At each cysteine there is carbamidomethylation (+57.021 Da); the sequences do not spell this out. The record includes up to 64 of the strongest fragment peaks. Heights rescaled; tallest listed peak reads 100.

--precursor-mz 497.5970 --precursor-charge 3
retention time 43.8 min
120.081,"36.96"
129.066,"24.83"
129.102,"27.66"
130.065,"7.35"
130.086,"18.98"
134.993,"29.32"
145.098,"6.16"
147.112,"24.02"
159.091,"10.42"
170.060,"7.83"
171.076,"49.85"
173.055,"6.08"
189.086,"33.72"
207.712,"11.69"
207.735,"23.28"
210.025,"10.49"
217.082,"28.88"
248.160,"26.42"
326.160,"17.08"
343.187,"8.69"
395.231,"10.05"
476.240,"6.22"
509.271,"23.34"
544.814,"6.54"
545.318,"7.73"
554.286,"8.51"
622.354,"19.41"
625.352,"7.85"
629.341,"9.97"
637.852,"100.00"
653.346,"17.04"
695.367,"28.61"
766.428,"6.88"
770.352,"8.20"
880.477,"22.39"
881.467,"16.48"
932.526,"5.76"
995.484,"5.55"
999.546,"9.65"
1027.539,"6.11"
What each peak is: 120.081 [imm F] | 129.102 [y1-H2O+] | 130.086 [y1-NH3+] | 147.112 [y1+] | 159.091 [imm W] | 189.086 [a2+] | 217.082 [b2+] | 248.160 [y2+] | 343.187 [internal-WR] | 395.231 [y3+] | 509.271 [y4+] | 544.814 [y9++] | 545.318 [y9++ M+1] | 554.286 [internal-WRPN] | 622.354 [y5+] | 629.341 [y10-NH3++] | 637.852 [y10++] | 695.367 [y11++] | 770.352 [b6+] | 932.526 [y8+]
Best hit: TDWRPNVLNFTK (99%)
PTMs: none
Formula: C68H103N19O19
Calculated monoisotopic mass: 1489.7678 Da
Precursor mass error: +0.9 ppm
Explained intensity: 60%
Source protein: Methionine--tRNA ligase (metG, A0A9R0P668)
Location: 208-219
Neutral mass: 1489.769 Da

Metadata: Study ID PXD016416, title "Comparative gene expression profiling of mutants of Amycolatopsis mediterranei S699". The sample was sourced from Amycolatopsis mediterranei S699. Experimental condition: material: cells. The protease used was trypsin. The data come from Q Exactive.